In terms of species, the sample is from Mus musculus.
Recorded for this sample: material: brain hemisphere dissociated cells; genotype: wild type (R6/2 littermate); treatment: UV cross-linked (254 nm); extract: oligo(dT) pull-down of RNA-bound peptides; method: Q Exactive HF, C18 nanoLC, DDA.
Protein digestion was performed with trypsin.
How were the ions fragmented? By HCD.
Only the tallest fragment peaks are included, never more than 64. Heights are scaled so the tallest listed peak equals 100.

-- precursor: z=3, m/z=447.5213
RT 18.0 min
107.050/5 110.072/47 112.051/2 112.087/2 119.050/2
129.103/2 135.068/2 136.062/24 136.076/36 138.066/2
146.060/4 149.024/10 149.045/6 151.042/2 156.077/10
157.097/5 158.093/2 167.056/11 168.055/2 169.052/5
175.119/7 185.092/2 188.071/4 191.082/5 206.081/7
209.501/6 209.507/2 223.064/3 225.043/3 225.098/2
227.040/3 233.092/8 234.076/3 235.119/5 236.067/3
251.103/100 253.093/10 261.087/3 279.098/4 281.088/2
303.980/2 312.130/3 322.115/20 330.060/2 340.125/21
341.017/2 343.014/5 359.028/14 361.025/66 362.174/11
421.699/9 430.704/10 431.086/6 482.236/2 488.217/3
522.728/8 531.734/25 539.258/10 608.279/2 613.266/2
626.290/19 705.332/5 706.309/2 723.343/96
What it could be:
- DYSDHPSGGSYR: firm
Precursor mass error: -0.6 ppm
Matched peaks:
mz,ion
175.119,y1+
482.236,y4+
539.258,y5+
626.290,y6+
723.343,y7+
362.174,y7++
430.704,y8++
488.217,y9++
531.734,y10++
613.266,y11++
279.098,b2+
158.093,y1-NH3+
608.279,y6-H2O+
705.332,y7-H2O+
706.309,y7-NH3+
421.699,y8-H2O++
522.728,y10-H2O++
261.087,b2-H2O+
251.103,a2+
157.097,int PS-CO
185.092,int PS
225.098,int DH-CO
235.119,int HP
253.093,int DH
322.115,int SDH-H2O
340.125,int SDH
110.072,imm. H
112.087,imm. R-NH3
136.076,imm. Y